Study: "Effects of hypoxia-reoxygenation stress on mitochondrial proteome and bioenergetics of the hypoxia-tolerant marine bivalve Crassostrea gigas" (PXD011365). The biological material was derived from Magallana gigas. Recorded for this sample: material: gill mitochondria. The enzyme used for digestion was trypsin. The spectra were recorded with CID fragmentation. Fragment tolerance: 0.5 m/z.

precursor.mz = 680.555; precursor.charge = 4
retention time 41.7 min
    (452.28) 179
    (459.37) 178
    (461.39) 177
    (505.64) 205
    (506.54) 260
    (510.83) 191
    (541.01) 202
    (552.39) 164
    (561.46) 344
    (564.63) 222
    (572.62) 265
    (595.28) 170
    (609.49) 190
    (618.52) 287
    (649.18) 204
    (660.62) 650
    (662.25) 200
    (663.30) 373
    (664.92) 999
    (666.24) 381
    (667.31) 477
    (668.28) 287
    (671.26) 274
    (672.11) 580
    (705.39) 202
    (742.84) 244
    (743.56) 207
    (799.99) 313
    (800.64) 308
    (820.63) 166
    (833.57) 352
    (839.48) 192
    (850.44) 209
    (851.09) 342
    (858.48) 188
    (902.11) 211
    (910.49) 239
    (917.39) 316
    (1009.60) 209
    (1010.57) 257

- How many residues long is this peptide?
  The peptide has 23 residues.

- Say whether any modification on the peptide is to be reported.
  Yes. To be listed: oxidation on M1.

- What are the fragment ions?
  705.39 [y6]; 917.39 [y8 +PD]; 459.37 [y8(2+)]; 541.01 [y9(2+) +Y]; 742.84 [y12(2+) +LYK]; 799.99 [y13(2+) +N]; 850.44 [y14(2+) +T]; 461.39 [b8(2+)]; 510.83 [b9(2+) +V]; 618.52 [b11(2+) +TN]; 820.63 [b14(2+) +LYK]; 902.11 [b15(2+) +Y]; 609.49 [b11-H2O(2+)]; 561.46 [y4 or b10(2+)]

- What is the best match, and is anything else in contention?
  M[Oxidation]GSNDREDVTNLYKYPDGSEQER (confident, 99%)

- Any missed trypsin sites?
  Total missed: 2 (after R6 and K14).